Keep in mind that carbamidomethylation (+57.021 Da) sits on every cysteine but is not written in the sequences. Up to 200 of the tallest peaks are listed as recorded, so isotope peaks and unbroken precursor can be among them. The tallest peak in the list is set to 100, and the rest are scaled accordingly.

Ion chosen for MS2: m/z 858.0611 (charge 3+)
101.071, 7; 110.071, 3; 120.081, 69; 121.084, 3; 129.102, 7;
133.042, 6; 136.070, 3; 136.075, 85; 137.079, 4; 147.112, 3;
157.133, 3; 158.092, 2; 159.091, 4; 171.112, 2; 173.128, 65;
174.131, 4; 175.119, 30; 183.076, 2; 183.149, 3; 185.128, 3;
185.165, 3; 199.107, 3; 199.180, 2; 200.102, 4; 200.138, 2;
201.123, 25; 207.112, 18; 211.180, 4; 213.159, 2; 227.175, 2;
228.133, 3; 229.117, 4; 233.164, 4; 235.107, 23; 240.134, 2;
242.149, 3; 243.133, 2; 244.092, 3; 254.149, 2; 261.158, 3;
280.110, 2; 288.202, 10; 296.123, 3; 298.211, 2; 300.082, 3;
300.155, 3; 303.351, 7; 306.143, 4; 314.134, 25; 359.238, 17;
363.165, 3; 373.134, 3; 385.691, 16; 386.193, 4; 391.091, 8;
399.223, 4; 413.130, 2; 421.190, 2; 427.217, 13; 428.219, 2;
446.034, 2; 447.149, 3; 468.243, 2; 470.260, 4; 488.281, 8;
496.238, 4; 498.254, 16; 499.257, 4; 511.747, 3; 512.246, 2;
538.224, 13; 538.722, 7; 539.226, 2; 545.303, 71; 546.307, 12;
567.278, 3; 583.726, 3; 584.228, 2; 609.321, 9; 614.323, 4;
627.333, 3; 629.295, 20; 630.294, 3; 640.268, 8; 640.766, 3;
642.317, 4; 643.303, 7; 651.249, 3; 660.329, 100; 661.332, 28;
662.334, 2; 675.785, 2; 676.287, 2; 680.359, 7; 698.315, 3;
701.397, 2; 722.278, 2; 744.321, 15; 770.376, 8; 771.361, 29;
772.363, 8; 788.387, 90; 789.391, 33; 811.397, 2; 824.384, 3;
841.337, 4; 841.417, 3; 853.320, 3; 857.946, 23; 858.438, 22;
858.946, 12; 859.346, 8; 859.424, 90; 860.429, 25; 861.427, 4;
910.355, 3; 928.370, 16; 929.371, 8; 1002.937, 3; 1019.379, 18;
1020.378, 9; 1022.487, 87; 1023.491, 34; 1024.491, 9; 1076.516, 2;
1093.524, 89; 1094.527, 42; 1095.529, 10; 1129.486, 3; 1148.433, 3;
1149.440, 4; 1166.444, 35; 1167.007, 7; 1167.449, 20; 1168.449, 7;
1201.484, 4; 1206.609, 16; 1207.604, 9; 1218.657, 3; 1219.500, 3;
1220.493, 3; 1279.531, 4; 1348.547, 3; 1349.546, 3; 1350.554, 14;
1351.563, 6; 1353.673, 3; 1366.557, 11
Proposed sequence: SIPVDLAM[+15.9949]DDCFVAYAQN[+0.9840]GEALR
Certainty: 0.85
Could also be: another sequence or form (confidence 0.15)
Modified residues: oxidation on M8 and deamidation on N18 | Calculated mass: 2571.1621 Da | Precursor error: -0.3 ppm | Share of listed intensity explained: 62% | Bond coverage: 10 of 22
Interpreted peaks: 101.071 -> imm(Q), 120.081 -> imm(F), 121.084 -> imm(F) M+1, 133.042 -> imm(C(cam)), 136.075 -> imm(Y), 137.079 -> imm(Y) M+1, 157.133 -> int(LA-CO), 158.092 -> y1-NH3, 171.112 -> int(VA), 173.128 -> a2, 174.131 -> a2 M+1, 175.119 -> y1, 185.128 -> int(LA), 200.102 -> int(AQ), 201.123 -> b2, 207.112 -> int(AY-CO), 229.117 -> int(DL), 235.107 -> int(AY), 244.092 -> int(QN[+0.9840]), 288.202 -> y2, 300.155 -> int(DLA), 306.143 -> int(AYA), 359.238 -> y3, 363.165 -> int(YAQ), 373.134 -> int(N[+0.9840]GEA), 385.691 -> y7-H2O++, 386.193 -> y7-H2O++ M+1, 391.091 -> int(DDC), 399.223 -> int(VDLA), 488.281 -> y4, 511.747 -> y9++, 512.246 -> y9++ M+1, 545.303 -> y5, 546.307 -> y5 M+1, 642.317 -> y6-H2O, 643.303 -> y6-NH3, 660.329 -> y6, 661.332 -> y6 M+1, 662.334 -> y6 M+2, 770.376 -> y7-H2O, 771.361 -> y7-NH3, 772.363 -> y7-NH3 M+1, 788.387 -> y7, 789.391 -> y7 M+1, 841.417 -> y8-H2O, 1022.487 -> y9, 1023.491 -> y9 M+1, 1024.491 -> y9 M+2, 1093.524 -> y10, 1094.527 -> y10 M+1, 1095.529 -> y10 M+2, 1129.486 -> y20-NH3++

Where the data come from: Proteins were cut into peptides with trypsin.